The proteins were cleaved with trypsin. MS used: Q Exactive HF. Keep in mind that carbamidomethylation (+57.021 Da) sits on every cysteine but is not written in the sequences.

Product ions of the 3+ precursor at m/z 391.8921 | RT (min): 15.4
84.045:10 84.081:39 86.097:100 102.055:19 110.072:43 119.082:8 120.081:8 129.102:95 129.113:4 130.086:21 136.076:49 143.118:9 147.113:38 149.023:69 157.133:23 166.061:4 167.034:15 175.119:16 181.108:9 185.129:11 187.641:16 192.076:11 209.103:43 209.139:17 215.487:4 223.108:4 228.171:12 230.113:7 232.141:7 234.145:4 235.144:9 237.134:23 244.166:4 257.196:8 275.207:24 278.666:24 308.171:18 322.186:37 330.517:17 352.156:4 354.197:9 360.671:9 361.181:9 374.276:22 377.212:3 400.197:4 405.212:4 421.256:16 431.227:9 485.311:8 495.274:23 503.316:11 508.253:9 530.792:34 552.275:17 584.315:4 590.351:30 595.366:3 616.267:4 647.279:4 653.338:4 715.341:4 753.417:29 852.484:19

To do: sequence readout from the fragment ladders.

The precursor m/z of 391.8921 at charge 3+ translates to a neutral mass of 1172.654 Da.

y-ion ladder, read starting at the C-terminus, from H2O plus a proton (19.018):
y1 147.113: +128.095 = K
y2 275.207: +128.094 = K
y3 374.276: +99.069 = V
y4 503.316: +129.040 = E
y5 590.351: +87.035 = S
y6 753.417: +163.066 = Y
y7 852.484: +99.067 = V
Step from the last y ion to MH+: 321.18 = a gap of unknown composition

Take a proton (1.007) as the start and read the b series from the N-terminus:
b2 185.129: +184.122 = tentatively A + L/I, order unknown
b3 322.186: +137.057 = H
b4 421.256: +99.070 = V
b5 584.315: +163.059 = Y

These singly charged ions give only part of the sequence: [184.122 Da]HVYSEVKK.

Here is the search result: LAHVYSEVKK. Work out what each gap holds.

184.122: LA, 184.121 by calculation
Total: 1172.655 Da calculated, 1172.654 Da from the precursor.

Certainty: secure
Peak labels: [(84.05, "imm. E-18"), (84.08, "imm. K-17"), (86.10, "imm. L/I"), (102.06, "imm. E"), (110.07, "imm. H"), (129.10, "y1-18"), (130.09, "y1-17"), (136.08, "imm. Y"), (147.11, "y1"), (157.13, "a2"), (181.11, "int AH-28"), (185.13, "b2"), (187.64, "y3(2+)"), (209.10, "int AH"), (209.14, "int HV-28"), (228.17, "int VK"), (237.13, "int HV"), (257.20, "y2-18"), (275.21, "y2"), (308.17, "int AHV"), (322.19, "b3"), (330.52, "y8(3+)"), (354.20, "y9(3+)"), (374.28, "y3"), (377.21, "y6(2+)"), (400.20, "int HVY"), (421.26, "b4"), (485.31, "y4-18"), (495.27, "y8(2+)"), (503.32, "y4"), (530.79, "y9(2+)"), (584.32, "b5"), (590.35, "y5"), (653.34, "b6-18"), (753.42, "y6"), (852.48, "y7")]